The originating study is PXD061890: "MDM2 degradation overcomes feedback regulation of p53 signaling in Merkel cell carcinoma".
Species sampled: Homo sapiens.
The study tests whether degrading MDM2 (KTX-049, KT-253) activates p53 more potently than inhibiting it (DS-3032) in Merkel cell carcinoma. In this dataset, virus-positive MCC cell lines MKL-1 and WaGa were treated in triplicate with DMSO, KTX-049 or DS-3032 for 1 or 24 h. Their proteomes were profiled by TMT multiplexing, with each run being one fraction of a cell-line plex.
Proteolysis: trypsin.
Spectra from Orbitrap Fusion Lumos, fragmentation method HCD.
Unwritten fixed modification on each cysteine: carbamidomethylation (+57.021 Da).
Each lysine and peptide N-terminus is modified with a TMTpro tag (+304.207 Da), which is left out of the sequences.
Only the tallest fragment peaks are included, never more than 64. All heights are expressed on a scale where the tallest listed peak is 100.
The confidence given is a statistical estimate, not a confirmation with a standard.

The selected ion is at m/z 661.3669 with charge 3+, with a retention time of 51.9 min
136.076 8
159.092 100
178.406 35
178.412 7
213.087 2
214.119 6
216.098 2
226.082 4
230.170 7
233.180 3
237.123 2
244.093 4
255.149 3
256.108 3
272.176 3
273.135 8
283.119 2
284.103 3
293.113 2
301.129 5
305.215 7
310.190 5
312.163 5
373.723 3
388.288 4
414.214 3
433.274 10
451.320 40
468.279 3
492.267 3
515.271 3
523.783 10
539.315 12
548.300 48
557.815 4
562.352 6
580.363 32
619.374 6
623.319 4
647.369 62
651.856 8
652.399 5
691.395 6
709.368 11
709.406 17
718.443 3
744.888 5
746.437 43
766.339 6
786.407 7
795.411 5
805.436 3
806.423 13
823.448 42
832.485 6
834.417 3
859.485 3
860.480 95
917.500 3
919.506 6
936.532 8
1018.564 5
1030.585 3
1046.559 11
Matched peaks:
451.32 → y1
580.36 → y2
709.41 → y3
823.45 → y4
936.53 → y5
433.27 → b1
548.30 → b2
647.37 → b3
746.44 → b4
860.48 → b5
1046.56 → b6
562.35 → y2-H2O
691.40 → y3-H2O
805.44 → y4-H2O
806.42 → y4-NH3
919.51 → y5-NH3
619.37 → a3
718.44 → a4
832.49 → a5
1018.56 → a6
214.12 → internal VN
216.10 → internal NE-CO
226.08 → internal NE-H2O
244.09 → internal NE
273.14 → internal NW-CO
301.13 → internal NW
414.21 → internal NWL
159.09 → Imm-W
305.22 → tag ion
Proposed sequence: QDVVNWLNEEK 0.99
Modifications: only the fixed ones; Molecular formula: C76[13C]14H142N18[15N]4O27; Calculated monoisotopic mass: 1981.0766 Da; Precursor mass error: +1.2 ppm; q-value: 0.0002; Source protein: Serine/threonine-protein phosphatase 6 regulatory subunit 1 (PPP6R1, Q9UPN7); Position in protein: 180-190; Order not fixed by the main ion series: none